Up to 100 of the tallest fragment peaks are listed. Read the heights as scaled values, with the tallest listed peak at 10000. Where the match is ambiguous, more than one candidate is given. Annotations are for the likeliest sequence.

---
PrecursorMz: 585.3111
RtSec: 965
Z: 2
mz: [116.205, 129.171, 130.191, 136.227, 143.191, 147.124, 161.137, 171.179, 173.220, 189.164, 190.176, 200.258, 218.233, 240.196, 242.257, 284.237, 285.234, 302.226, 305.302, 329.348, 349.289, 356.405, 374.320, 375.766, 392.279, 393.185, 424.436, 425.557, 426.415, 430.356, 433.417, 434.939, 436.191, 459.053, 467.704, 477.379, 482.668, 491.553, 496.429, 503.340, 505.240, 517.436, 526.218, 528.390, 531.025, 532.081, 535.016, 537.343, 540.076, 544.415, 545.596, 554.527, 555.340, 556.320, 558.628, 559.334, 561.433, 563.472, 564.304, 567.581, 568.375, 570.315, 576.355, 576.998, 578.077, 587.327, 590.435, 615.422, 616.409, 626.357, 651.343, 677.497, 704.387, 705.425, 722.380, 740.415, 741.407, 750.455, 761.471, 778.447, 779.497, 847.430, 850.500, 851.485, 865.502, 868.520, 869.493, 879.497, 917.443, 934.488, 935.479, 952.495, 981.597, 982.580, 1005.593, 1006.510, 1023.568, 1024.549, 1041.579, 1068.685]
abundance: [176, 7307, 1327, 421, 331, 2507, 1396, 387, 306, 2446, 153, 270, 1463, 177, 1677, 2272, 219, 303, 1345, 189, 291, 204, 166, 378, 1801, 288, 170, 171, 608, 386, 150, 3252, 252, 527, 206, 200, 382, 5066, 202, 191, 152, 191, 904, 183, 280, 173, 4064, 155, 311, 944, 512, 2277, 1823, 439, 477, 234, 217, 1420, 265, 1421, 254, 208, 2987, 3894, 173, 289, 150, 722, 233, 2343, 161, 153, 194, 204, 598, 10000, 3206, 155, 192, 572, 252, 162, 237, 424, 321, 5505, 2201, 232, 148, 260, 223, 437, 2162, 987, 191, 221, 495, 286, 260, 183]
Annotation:
b8-H2O 847.430
Assignment: TSLKNAYSSAK - tentative, 60%
Observed mass: 1168.608 Da

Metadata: Experimental condition: run type: standard. Peptides were fragmented with HCD. The peptides are synthetic standards.